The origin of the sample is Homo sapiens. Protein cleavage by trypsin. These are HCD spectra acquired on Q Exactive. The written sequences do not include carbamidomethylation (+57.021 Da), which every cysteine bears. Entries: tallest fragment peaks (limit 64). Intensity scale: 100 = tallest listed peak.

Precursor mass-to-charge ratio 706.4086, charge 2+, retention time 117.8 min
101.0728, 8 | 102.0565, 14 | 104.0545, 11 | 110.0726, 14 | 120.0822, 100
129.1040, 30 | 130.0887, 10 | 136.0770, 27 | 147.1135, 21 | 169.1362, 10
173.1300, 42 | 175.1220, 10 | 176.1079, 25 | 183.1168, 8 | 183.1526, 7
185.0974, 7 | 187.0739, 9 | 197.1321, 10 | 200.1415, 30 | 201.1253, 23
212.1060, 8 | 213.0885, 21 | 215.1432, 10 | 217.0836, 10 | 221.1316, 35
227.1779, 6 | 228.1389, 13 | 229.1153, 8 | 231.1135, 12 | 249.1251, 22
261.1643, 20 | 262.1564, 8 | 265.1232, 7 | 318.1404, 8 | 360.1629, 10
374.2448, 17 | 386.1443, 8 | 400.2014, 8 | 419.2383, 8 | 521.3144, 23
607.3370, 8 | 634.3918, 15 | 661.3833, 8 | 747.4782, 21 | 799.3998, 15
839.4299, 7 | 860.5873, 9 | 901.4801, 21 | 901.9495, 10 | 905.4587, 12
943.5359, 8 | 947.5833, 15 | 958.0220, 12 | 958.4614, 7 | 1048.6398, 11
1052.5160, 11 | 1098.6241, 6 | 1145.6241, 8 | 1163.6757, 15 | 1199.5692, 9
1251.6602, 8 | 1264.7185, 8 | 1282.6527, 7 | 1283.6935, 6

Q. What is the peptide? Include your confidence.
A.
1) FTDTSIILFLNK - confident

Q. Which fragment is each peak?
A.
ion	m/z
imm(F)	120.0822
y1-H2O	129.1040
y1-NH3	130.0887
y1	147.1135
a2	221.1316
b2-H2O	231.1135
b2	249.1251
y3	374.2448
y4	521.3144
y5	634.3918
y6	747.4782
y8	947.5833
y9	1048.6398
y10	1163.6757
y11	1264.7185

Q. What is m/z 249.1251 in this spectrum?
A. m/z 249.1251 = b2; the first 2 residues (FT), charge 1+.

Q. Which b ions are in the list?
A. b2.